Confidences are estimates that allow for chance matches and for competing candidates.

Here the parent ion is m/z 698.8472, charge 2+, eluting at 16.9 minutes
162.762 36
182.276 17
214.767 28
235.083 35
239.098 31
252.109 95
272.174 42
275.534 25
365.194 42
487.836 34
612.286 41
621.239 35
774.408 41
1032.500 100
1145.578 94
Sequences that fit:
  NHLEEQQTEIR (strong)
Modifications: none; Chemical formula: C57H93N19O22; Calculated monoisotopic mass: 1395.6743 Da; Precursor mass error: +4.0 ppm; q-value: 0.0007; Residues whose order the peaks leave open: N1-H2, Q6-R11
Annotated peaks:
162.762 36 unassigned
182.276 17 unassigned
214.767 28 unassigned
235.083 35 b2-NH3
239.098 31 unassigned
252.109 95 b2
272.174 42 unassigned
275.534 25 unassigned
365.194 42 b3
487.836 34 unassigned
612.286 41 unassigned
621.239 35 unassigned
774.408 41 y6
1032.500 100 y8
1145.578 94 y9

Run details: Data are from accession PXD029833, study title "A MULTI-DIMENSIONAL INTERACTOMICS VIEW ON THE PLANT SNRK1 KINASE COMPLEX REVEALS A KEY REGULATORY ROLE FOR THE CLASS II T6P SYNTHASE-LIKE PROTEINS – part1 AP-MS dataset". The sample was sourced from Arabidopsis thaliana. Protein cleavage by trypsin.